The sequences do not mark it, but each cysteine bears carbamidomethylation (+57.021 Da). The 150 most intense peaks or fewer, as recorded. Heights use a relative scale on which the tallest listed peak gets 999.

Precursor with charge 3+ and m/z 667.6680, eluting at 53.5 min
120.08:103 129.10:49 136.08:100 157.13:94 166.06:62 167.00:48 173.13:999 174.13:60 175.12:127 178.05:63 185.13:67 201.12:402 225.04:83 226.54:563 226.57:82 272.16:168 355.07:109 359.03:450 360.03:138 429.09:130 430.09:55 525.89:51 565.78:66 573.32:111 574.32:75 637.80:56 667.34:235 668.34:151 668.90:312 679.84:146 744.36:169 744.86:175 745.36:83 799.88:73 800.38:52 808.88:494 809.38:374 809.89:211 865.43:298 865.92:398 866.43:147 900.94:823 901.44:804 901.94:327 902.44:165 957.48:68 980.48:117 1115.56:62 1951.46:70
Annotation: 175.12 -> y1, 573.32 -> y4, 565.78 -> y9^2, 679.84 -> y11^2, 744.36 -> y12^2, 808.88 -> y13^2, 865.43 -> y14^2, 900.94 -> y15^2, 957.48 -> y16^2, 201.12 -> b2, 272.16 -> b3, 799.88 -> y13-H2O^2, 173.13 -> a2, 157.13 -> int IA-CO, 185.13 -> int IA, 174.13 -> a2 iso1, 574.32 -> y4 iso1, 744.86 -> y12^2 iso1, 745.36 -> y12^2 iso2, 800.38 -> y13-H2O^2 iso1, 809.38 -> y13^2 iso1, 809.89 -> y13^2 iso2, 901.44 -> y15^2 iso1, 901.94 -> y15^2 iso2, 902.44 -> y15^2 iso3
Best candidate: SIALEEVELEEADNRQR [0.99]
PTMs: none | Elemental formula: C82H137N25O33 | Calculated monoisotopic mass: 1999.9811 Da | Precursor mass error: +0.6 ppm | Backbone bonds with an ion: 9 of 16 | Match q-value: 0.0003

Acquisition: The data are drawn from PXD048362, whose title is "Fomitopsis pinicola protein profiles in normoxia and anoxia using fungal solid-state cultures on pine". Organism: Fomitopsis pinicola. Protein cleavage by trypsin. MS instrument: Orbitrap Exploris 480.